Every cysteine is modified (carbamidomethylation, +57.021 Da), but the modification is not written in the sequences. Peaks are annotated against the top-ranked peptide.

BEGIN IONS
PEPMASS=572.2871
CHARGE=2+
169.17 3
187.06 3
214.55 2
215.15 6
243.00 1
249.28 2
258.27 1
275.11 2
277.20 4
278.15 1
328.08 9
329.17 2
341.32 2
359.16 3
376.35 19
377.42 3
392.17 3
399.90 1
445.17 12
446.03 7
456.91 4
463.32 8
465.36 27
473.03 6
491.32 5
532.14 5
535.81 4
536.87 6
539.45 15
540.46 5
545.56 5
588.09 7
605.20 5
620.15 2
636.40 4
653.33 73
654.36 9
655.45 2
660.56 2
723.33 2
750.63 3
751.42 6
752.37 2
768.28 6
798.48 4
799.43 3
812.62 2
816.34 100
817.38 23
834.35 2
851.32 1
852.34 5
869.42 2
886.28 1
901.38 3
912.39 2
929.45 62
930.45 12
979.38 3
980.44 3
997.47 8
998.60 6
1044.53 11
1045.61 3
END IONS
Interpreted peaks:
mz,ion
275.11,y2
376.35,y3
539.45,y4
653.33,y5
816.34,y6
929.45,y7
465.36,y7++
1044.53,y8
215.15,b2
328.08,b3
491.32,b4
605.20,b5
768.28,b6
869.42,b7
997.47,b8
359.16,y3-NH3
636.40,y5-NH3
798.48,y6-H2O
751.42,b6-NH3
852.34,b7-NH3
979.38,b8-H2O
187.06,a2
463.32,a4
377.42,y3 isotope
540.46,y4 isotope
654.36,y5 isotope
752.37,b6-NH3 isotope
817.38,y6 isotope
930.45,y7 isotope
998.60,b8 isotope
1045.61,y8 isotope
Best hit: VDIYNYTQK - 0.99
Formula: C52H78N12O17
Monoisotopic mass: 1142.5608 Da
Mass error: -1.0 ppm
Intensity explained: 81%
Bond coverage: 8 of 8
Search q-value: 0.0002
Species: Bacillus subtilis
Residues the ladder does not order: none

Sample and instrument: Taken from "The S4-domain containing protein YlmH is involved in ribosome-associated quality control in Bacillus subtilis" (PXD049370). Material from Bacillus subtilis subsp. subtilis str. 168 was analysed. Recorded for this sample: strain: 168; material: cells; medium: LB; extract: anti-FLAG affinity pull-down, in-gel tryptic digest. The proteins underwent trypsin digestion. The instrument in this experiment was Q Exactive Plus. Expect fragment mass errors of up to 0.5 m/z.